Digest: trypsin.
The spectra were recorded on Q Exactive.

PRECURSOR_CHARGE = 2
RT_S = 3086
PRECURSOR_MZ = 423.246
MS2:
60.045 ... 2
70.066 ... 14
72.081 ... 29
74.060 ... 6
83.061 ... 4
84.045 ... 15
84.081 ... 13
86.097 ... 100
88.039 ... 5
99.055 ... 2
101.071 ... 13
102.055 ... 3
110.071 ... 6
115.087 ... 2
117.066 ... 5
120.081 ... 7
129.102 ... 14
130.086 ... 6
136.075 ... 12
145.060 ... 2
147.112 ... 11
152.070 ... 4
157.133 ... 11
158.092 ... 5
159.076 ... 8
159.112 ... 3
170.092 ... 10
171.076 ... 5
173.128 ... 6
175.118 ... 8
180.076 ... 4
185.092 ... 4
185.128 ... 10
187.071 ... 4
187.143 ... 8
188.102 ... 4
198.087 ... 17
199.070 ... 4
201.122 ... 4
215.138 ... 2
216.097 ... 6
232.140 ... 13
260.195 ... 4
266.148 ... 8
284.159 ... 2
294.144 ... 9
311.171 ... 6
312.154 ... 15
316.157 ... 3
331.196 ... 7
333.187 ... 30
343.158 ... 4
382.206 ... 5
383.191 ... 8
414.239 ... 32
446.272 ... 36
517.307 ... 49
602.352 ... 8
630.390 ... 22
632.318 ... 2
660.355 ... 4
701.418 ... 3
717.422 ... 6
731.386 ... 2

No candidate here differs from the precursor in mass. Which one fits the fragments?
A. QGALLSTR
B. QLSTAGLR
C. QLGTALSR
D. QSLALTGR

Candidate D: QSLALTGR. Matched b and y ions by option: 2 for A, 3 for B, 3 for C and 8 for D.

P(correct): 99%
Fragment annotation: 60.05 immonium S; 74.06 immonium T; 84.05 immonium Q-NH3; 86.10 immonium L/I; 101.07 a(1); 157.13 int LA-CO; 158.09 y(1)-NH3; 159.08 int TG; 173.13 int SL-CO; 175.12 y(1); 185.13 int LA; 187.14 int LT-CO; 188.10 a(2); 198.09 b(2)-H2O; 199.07 b(2)-NH3; 201.12 int SL; 215.14 int LT; 216.10 b(2); 232.14 y(2); 311.17 b(3)-H2O; 312.15 b(3)-NH3; 316.16 y(3)-NH3; 333.19 y(3); 382.21 b(4)-H2O; 383.19 b(4)-NH3; 414.24 p-H2O++; 446.27 y(4); 517.31 y(5); 630.39 y(6); 717.42 y(7)